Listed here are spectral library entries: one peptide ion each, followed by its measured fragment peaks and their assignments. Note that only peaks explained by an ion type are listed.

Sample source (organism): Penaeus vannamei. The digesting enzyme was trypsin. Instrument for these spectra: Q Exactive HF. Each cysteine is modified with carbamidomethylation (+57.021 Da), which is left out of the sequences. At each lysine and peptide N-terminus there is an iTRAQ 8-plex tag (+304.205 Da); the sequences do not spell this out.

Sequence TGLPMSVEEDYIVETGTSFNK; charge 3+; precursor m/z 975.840
136.076 0.85 "Y immonium", 201.124 0.07 "VE-CO internal", 229.119 0.13 "VE internal", 259.092 0.06 "EE internal", 356.109 0.17 "EED-H2O internal", 374.118 0.19 "EED internal", 406.255 0.16 "b1", 451.315 0.42 "y1"
463.278 0.13 "b2", 473.186 0.06 "VEED internal", 548.370 0.10 "a3", 565.357 0.26 "y2", 576.363 1.00 "b3", 712.427 0.22 "y3", 799.461 0.20 "y4", 804.457 0.22 "b5"
873.476 0.13 "b6-H2O", 891.489 0.16 "b6", 900.506 0.13 "y5", 957.528 0.30 "y6", 972.548 0.07 "b7-H2O", 990.558 0.30 "b7", 1058.580 0.20 "y7", 1119.599 0.14 "b8"
1169.608 0.07 "y8-H2O", 1187.617 0.17 "y8", 1286.685 0.15 "y9", 1363.669 0.42 "b10", 1526.740 0.16 "b11", 1639.816 0.06 "b12"
Match probability: 99%

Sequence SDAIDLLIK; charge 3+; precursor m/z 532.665
199.181 0.10 "LL-CO internal", 201.124 0.10 "ID-CO internal", 227.176 0.04 "LL internal", 229.119 0.17 "ID internal", 282.704 0.06 "y2++", 305.209 0.19 "intact tag", 392.242 0.05 "b1", 451.317 1.00 "y1"
507.270 0.22 "b2", 564.401 0.55 "y2", 578.307 0.42 "b3", 677.488 0.12 "y3", 691.391 0.10 "b4", 806.417 0.88 "b5", 919.505 0.37 "b6", 1032.584 0.08 "b7"
Match probability: 99%

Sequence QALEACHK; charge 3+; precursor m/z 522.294
102.055 0.11 "E immonium", 110.071 1.00 "H immonium", 133.043 0.26 "C(cam) immonium", 294.690 0.60 "y2++", 298.094 0.07 "CH internal", 305.208 0.24 "intact tag", 374.707 0.18 "y3++", 410.222 0.09 "y4++"
433.267 0.45 "b1", 451.315 0.84 "y1", 476.313 0.05 "a2", 504.306 0.59 "b2", 588.373 0.39 "y2", 589.386 0.14 "a3", 617.390 0.26 "b3", 746.433 0.41 "b4"
748.407 0.12 "y3", 817.469 0.28 "b5", 819.444 0.09 "y4", 948.485 0.06 "y5", 977.497 0.13 "b6"
Match probability: 99%